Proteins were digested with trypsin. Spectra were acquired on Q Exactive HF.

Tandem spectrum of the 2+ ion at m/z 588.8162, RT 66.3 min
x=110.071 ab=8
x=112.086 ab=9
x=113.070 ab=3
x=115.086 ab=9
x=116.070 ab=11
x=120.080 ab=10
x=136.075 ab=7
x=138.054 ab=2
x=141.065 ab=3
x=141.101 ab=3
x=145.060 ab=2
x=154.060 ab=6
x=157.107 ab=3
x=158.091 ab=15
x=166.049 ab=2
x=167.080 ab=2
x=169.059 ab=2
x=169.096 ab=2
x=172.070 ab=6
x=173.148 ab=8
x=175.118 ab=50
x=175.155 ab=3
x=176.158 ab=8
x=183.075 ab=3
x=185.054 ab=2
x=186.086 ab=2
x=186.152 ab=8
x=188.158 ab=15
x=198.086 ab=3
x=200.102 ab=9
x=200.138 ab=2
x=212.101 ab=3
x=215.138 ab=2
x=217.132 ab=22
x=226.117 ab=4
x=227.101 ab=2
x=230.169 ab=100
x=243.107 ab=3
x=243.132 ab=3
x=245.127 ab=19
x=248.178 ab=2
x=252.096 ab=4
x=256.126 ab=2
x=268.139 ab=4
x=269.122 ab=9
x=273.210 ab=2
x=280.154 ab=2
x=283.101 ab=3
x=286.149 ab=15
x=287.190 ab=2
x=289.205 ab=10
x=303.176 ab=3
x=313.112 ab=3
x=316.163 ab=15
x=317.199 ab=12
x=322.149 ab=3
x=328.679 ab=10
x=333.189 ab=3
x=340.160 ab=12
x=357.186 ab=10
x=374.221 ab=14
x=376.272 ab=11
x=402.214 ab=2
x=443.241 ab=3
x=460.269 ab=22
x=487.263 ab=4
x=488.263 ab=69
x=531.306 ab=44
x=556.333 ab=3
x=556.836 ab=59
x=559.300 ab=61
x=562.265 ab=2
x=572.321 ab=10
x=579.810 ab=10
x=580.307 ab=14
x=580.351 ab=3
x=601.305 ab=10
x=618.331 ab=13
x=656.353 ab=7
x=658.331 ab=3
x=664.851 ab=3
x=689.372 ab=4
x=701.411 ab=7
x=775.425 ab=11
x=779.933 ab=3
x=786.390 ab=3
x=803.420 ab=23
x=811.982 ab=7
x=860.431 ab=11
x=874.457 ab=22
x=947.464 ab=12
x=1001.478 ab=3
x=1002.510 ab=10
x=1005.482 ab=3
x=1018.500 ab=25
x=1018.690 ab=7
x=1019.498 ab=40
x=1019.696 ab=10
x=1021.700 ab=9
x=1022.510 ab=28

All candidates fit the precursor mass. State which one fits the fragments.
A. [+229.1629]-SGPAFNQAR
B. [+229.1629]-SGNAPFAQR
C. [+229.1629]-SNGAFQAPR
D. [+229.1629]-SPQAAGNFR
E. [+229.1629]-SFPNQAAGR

Answer: B, [+229.1629]-SGNAPFAQR. Matched b and y ions per candidate: 9 for A, 13 for B, 8 for C, 4 for D and 9 for E.

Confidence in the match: almost certain, 99%
Assignments:
mz,ion
175.118,y(1)
303.176,y(2)
618.331,y(5)
689.372,y(6)
860.431,y(8)
317.199,b(1)
374.221,b(2)
488.263,b(3)
559.300,b(4)
656.353,b(5)
803.420,b(6)
874.457,b(7)
1002.510,b(8)
157.107,y(1)-H2O
158.091,y(1)-NH3
286.149,y(2)-NH3
357.186,y(3)-NH3
601.305,y(5)-NH3
786.390,b(6)-NH3
289.205,a(1)
460.269,a(3)
531.306,a(4)
775.425,a(6)
579.810,p-H2O^2
580.307,p-NH3^2
243.107,int GNA
316.163,int APF
340.160,int GNAP
112.086,imm(R-NH3)
120.080,imm(F)
230.169,intact tag